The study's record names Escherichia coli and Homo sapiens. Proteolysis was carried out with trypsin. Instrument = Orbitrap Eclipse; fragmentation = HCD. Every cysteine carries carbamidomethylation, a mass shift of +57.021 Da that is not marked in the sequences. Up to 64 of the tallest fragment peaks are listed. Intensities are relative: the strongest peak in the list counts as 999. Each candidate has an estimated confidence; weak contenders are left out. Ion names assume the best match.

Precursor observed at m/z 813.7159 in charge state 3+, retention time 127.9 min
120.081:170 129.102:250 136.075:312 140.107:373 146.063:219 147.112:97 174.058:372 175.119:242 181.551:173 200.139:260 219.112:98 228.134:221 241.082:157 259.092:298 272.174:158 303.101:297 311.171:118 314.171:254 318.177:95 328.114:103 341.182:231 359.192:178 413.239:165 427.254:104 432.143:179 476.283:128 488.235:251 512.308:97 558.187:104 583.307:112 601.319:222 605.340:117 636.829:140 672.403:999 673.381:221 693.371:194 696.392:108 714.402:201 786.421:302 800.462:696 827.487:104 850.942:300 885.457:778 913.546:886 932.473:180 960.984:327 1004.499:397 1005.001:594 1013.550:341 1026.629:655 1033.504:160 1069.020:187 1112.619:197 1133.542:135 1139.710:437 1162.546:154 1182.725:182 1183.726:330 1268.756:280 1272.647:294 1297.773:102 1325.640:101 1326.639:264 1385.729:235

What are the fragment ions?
{"y1+": 175.119, "y5+": 673.381, "y7+": 885.457, "y8+": 1013.550, "y9+": 1112.619, "y10+": 1272.647, "y10++": 636.829, "y11+": 1385.729, "y11++": 693.371, "y13++": 786.421, "y14++": 850.942, "y15++": 932.473, "y16++": 960.984, "y17++": 1004.499, "y18++": 1069.020, "y19++": 1133.542, "b1+": 174.058, "b2+": 303.101, "b3+": 432.143, "b5-H2O+": 558.187, "a1+": 146.063, "internal-KPD": 341.182, "immonium Y": 136.075, "y17++ iso1": 1005.001}

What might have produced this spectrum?
(+42.01)-MEESGYESVLCVKPDVHVYR (99%)